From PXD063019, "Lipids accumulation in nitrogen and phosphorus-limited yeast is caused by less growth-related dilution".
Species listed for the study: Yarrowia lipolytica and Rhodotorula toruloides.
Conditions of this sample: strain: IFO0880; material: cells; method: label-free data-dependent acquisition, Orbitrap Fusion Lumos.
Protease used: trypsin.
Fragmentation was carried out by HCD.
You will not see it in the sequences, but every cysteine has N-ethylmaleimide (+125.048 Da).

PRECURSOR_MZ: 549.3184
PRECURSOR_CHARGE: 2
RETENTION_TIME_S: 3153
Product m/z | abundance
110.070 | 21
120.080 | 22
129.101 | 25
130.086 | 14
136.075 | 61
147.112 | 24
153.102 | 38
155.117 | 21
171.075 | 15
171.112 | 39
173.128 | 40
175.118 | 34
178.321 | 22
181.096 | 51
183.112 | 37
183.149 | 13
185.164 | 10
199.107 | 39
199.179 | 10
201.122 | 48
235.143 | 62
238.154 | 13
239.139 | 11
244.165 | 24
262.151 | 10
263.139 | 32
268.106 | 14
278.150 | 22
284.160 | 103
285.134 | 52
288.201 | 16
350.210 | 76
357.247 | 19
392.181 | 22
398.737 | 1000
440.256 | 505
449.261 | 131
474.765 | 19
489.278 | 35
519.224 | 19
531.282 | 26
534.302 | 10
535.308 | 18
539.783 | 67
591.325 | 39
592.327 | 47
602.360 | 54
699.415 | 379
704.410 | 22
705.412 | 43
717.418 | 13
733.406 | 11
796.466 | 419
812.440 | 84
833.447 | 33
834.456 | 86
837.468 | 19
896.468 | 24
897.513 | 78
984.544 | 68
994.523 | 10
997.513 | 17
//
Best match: LSTPPINLSR (0.99)
Error: -1.6 ppm; Explained intensity: 73%; Backbone bonds with an ion: 8 of 9; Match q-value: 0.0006; Observed mass: 1096.622 Da
Fragment ions: 398.737 y7++, 440.256 y8-H2O++, 796.466 y7, 699.415 y6, 449.261 y8++, 284.160 b3-H2O, 897.513 y8, 350.210 y6++, 984.544 y9, 602.360 y5, 181.096 int. TP-H2O, 201.122 b2, 173.128 a2, 171.112 int. TP-CO, 199.107 int. TP, 183.112 b2-H2O, 489.278 y4, 175.118 y1, 262.151 y2